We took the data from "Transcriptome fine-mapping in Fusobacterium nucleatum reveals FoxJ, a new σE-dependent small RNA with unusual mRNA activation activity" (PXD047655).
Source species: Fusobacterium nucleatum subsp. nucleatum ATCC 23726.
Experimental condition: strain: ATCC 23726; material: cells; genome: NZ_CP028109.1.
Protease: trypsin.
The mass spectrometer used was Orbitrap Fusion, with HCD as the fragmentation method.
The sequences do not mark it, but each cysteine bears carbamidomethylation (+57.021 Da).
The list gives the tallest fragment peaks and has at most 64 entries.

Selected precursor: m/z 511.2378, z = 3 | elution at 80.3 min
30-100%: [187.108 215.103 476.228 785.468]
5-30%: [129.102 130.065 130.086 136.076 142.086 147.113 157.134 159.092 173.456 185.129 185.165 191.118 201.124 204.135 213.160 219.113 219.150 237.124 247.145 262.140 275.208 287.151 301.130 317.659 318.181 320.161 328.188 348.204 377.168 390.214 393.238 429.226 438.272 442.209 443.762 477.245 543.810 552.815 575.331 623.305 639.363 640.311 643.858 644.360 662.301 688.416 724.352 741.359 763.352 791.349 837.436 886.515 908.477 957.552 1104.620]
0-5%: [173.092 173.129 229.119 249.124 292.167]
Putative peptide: FRGDWETYSWGK
Reliability: very high
Alternatives: none
PTMs: none
Formula: C72H94N18O20
Monoisotopic mass: 1530.6892 Da
Explained intensity: 35%
Protein match: HutD-family protein (HMPREF0397_2037, D5RFQ2)
Neutral mass: 1530.692 Da
Labelled peaks: 147.113 (y1); 204.135 (y2); 390.214 (y3); 477.245 (y4); 640.311 (y5); 741.359 (y6); 476.228 (b4); 662.301 (b5); 791.349 (b6); 129.102 (y1-H2O); 130.086 (y1-NH3); 187.108 (y2-NH3); 287.151 (b2-NH3); 763.352 (a6); 136.076 (imm(Y)); 159.092 (imm(W))
Probably co-isolated: DVIVFATPLHYKK [z=3] - 215.103 (b2); 275.208 (y2); 328.188 (b3); 438.272 (y3); 575.331 (y4); 688.416 (y5); 785.468 (y6); 886.515 (y7); 957.552 (y8); 1104.620 (y9)